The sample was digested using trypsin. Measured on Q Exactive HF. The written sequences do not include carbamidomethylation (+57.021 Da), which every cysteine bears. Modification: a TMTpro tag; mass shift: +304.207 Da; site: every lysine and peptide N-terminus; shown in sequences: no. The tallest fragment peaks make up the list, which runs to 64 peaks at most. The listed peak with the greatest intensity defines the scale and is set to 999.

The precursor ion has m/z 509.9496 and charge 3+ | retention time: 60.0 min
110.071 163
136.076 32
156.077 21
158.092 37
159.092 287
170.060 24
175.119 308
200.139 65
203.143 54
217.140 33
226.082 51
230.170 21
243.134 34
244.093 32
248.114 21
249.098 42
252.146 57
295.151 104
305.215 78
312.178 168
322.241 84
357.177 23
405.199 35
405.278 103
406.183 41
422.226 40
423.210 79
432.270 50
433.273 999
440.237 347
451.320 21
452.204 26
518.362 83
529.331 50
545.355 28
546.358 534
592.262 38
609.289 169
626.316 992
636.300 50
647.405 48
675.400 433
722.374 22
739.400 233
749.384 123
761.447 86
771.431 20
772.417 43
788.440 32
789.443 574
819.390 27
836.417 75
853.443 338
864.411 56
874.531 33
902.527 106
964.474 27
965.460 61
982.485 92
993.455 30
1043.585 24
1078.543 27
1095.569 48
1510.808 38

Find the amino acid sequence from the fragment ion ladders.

The neutral mass calculated from the precursor m/z 509.9496 and charge 3+ is 1526.827 Da.

With water plus a proton (19.018) as the starting point, the y ladder from the C-terminus reads:
y1 175.119: +156.101 = R
y2 312.178: +137.059 = H
y3 440.237: +128.059 = Q
y4 626.316: +186.079 = W
y5 739.400: +113.084 = L/I
y6 853.443: +114.043 = N
y7 982.485: +129.042 = E
y8 1095.569: +113.084 = L/I
From the last y ion to the whole peptide (MH+): 432.27 = Q with the terminal +304.21

b ions in order from the N-terminus, measured from a proton (1.007):
b1 433.273: +432.266 = Q with the terminal +304.21
b2 546.358: +113.085 = L/I
b3 675.400: +129.042 = E
b4 789.443: +114.043 = N
b5 902.527: +113.084 = L/I

The peptide QLENIWQHR is the match, with a theoretical mass of 1526.828 Da. The mass differences alone cannot distinguish L from I.

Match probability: 99%
Assigned peaks: y1 175.119, y2 312.178, y3 440.237, y4 626.316, y5 739.400, y6 853.443, y7 982.485, y8 1095.569, b1 433.273, b2 546.358, b3 675.400, b4 789.443, b5 902.527, y1-NH3 158.092, y2-NH3 295.151, y3-H2O 422.226, y3-NH3 423.210, y4-NH3 609.289, y5-NH3 722.374, y6-NH3 836.417, y7-H2O 964.474, y7-NH3 965.460, y8-NH3 1078.543, b2-NH3 529.331, b4-H2O 771.431, b4-NH3 772.417, a1 405.278, a2 518.362, a3 647.405, a4 761.447, a5 874.531, int EN-H2O 226.082, int LE 243.134, int EN 244.093, int LEN 357.177, int WQH 452.204, immonium H 110.071, immonium W 159.092, intact tag 305.215